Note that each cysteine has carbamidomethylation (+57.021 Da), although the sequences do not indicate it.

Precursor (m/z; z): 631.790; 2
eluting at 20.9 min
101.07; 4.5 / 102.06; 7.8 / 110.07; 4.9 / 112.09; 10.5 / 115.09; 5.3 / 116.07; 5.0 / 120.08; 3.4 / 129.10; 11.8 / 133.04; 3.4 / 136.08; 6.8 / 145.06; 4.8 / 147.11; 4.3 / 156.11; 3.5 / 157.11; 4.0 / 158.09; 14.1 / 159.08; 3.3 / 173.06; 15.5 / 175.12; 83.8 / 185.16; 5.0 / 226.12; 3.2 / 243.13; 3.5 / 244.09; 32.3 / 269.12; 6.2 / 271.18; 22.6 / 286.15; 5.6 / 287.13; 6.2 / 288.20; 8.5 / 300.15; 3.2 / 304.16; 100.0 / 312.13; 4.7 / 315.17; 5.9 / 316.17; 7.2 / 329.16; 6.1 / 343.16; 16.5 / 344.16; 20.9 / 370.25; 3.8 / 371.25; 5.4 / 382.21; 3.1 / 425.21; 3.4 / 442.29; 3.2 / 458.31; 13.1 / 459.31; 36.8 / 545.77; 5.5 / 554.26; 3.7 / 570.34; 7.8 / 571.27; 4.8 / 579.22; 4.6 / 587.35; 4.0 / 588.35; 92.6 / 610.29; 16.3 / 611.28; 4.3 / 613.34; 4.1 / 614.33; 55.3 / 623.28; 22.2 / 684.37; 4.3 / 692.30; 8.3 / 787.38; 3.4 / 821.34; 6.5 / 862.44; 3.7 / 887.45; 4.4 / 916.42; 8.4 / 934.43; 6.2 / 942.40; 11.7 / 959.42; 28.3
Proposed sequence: [Carbamyl]-ERLELCDER (prob. 0.90)
Bond coverage: 7 of 8 | Protein: Cytochrome b-c1 complex subunit 6, mitochondrial (UQCRH, P07919) | Protein positions: 48-56 | Precursor neutral mass: 1261.565 Da | Order not shown by the fragments: C6-D7
Annotated peaks:
ion	m/z
y1	175.12
y2	304.16
y4	579.22
y5	692.30
y6	821.34
y7	934.43
y8++	545.77
b1	173.06
b2	329.16
b5	684.37
b7	959.42
y1-H2O	157.11
y1-NH3	158.09
y2-H2O	286.15
y2-NH3	287.13
y7-H2O	916.42
b2-NH3	312.13
b3-NH3	425.21
b4-NH3	554.26
b7-NH3	942.40
a1	145.06
precursor-NH3++	623.28
internal LE	243.13
imm. E	102.06
imm. R-NH3	112.09
imm. C(cam)	133.04

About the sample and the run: The sample is from Homo sapiens. Digestion enzyme: trypsin. Fragmentation mode: HCD.